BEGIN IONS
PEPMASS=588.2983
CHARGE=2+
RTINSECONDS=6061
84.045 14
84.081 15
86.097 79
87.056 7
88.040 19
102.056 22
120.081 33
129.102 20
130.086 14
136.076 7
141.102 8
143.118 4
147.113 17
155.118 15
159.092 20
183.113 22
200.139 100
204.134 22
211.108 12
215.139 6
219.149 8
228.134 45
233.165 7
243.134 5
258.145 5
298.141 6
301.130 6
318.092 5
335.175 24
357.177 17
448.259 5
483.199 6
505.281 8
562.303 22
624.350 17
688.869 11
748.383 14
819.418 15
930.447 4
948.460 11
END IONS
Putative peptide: NIEAWGGLMGK (prob. 50%); NLEAWGGLMGK (prob. 50%)
Neutral mass: 1174.582 Da
Annotated peaks for the first candidate:
mz,ion
147.113,y1 +K
204.134,y2 +G
335.175,y3 +M
448.259,y4 +L
505.281,y5 +G
562.303,y6 +G
748.383,y7 +W
819.418,y8 +A
948.460,y9 +E
228.134,b2 +NI
357.177,b3 +E
129.102,y1-H2O
130.086,y1-NH3
930.447,y9-H2O
211.108,b2-NH3
87.056,a1
200.139,a2
215.139,int. IE-CO
243.134,int. IE
301.130,int. WGG
84.045,immonium E-H2O
84.081,immonium K-NH3
86.097,immonium L/I
102.056,immonium E
159.092,immonium W

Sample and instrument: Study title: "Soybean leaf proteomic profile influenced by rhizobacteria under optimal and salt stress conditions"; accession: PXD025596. Biological source: Glycine max. The sample: material: leaf; setting: growth chamber, vermiculite; time: 28 days after planting. The protein sample was treated with trypsin for digestion. Instrument: Q Exactive HF.